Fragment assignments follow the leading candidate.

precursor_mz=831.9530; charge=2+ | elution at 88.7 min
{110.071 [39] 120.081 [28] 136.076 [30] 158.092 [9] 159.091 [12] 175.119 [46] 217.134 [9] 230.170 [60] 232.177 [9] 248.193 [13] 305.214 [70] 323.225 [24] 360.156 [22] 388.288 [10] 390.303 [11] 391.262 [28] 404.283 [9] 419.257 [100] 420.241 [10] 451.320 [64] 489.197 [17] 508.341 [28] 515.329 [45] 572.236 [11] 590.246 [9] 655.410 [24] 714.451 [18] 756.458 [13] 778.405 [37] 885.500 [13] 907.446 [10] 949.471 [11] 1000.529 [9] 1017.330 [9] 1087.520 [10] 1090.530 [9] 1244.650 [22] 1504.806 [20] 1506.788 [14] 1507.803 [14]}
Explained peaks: 120.081 imm(F) | 305.214 cleaved tag | 360.156 internal-PFD | 391.262 a1 | 419.257 b1 | 451.320 y1 | 489.197 internal-PFDE | 508.341 y2 | 590.246 internal-PFDET | 655.410 y3 | 756.458 y4 | 778.405 b4 | 885.500 y5 | 907.446 b5 | 1000.529 y6 | 1244.650 y8
Possible identities:
1. [TMTpro]-NPFDETFGK[TMTpro] | high, 99%
Calculated mass: 1661.8910 Da
Error: +0.3 ppm
Matched intensity: 52%
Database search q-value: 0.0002
Protein: Inner nuclear membrane protein Man1 (Lemd3, Q9WU40)
Protein's organism: Mus musculus
Order not shown by the fragments: P2-F3

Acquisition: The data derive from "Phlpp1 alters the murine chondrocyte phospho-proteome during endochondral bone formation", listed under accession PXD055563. Sample origin: Mus musculus. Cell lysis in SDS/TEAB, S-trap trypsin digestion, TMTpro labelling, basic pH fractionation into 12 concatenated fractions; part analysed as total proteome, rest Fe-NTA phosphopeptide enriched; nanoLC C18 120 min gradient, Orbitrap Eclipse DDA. The sample: material: chondrocytes; extract: total protein (unenriched); fraction: 07. The proteins were cleaved with trypsin.